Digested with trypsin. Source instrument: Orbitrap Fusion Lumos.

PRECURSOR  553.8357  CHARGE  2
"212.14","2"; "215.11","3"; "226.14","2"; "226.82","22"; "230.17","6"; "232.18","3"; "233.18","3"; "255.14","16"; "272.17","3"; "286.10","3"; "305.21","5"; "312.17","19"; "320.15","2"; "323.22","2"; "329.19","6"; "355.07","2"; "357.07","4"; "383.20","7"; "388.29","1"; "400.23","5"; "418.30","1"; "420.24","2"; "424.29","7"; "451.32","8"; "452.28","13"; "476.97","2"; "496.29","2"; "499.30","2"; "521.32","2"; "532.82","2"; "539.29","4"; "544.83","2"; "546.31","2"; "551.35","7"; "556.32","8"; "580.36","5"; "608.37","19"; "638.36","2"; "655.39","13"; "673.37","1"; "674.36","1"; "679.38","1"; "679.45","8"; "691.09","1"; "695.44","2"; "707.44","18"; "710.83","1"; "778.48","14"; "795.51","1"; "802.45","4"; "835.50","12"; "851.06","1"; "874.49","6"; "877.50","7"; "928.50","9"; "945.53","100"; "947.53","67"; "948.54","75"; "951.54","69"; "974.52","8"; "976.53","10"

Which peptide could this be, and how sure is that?
(+304.21)-FVGVAGPR
P(correct): 0.99

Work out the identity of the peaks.
y2 272.17
y3 329.19
y4 400.23
y5 499.30
y6 556.32
y7 655.39
b1 452.28
b2 551.35
b3 608.37
b4 707.44
b5 778.48
b6 835.50
y2-NH3 255.14
y3-NH3 312.17
y4-NH3 383.20
y6-NH3 539.29
y7-NH3 638.36
a1 424.29
a4 679.45
p-H2O(2+) 544.83
cleaved tag 305.21

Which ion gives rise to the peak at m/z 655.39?
m/z 655.39 represents y7, namely the last 7 residues (VGVAGPR), charge 1+.

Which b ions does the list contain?
b1, b2, b3, b4, b5 and b6.